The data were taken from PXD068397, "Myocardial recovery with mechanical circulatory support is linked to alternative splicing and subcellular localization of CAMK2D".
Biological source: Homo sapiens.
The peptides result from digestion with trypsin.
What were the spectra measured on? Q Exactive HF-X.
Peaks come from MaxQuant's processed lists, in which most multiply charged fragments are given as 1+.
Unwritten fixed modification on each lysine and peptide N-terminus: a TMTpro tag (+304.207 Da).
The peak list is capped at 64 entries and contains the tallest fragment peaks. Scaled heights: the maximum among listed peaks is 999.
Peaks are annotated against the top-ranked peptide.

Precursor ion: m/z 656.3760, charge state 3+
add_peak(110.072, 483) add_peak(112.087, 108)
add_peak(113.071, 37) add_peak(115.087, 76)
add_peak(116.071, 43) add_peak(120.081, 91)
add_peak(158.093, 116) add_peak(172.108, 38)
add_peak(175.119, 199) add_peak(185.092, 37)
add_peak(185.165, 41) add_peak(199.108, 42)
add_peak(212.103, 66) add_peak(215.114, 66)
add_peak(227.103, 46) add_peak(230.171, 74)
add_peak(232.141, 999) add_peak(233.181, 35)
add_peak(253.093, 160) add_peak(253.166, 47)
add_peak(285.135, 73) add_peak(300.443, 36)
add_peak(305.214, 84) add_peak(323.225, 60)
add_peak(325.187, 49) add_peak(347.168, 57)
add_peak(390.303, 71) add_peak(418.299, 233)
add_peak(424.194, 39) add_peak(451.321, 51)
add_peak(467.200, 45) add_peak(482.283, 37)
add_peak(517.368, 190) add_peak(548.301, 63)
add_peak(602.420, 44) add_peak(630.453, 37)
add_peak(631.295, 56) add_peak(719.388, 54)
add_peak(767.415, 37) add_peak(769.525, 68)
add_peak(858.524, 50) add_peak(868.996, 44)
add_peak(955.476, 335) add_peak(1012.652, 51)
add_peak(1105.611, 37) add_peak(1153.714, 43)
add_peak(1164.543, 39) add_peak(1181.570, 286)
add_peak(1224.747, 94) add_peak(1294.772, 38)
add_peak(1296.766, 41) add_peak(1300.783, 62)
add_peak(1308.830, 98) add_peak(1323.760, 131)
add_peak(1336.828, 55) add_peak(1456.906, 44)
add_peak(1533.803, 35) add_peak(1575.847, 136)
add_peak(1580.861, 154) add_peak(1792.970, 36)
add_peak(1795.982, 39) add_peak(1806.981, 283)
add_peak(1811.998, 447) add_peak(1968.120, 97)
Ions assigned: {"immonium H": 110.07, "immonium R-NH3": 112.09, "immonium F": 120.08, "y1-NH3": 158.09, "y1": 175.12, "int(PE-CO)": 199.11, "int(PN)": 212.10, "y2-NH3": 215.11, "int(PE)": 227.10, "y2": 232.14, "int(HD)": 253.09, "int(FH)": 285.14, "cleaved tag": 305.21, "int(PNL)": 325.19, "y3": 347.17, "a1": 390.30, "b1": 418.30, "y4-NH3": 467.20, "b2": 517.37, "b3": 630.45, "y5": 631.30, "b4-NH3": 769.53, "y8": 955.48, "b6": 1012.65, "y10-NH3": 1164.54, "y10": 1181.57, "a9": 1308.83, "b9": 1336.83}
Peptide candidates: {"IVIRPEPNLFHDGR": "99%"}
Mods: only the fixed ones | Error: -0.6 ppm | Matched intensity: 61% | Precursor neutral mass: 1966.106 Da | Order not fixed by the main ion series: P5-E6, P7-L9, F10-H11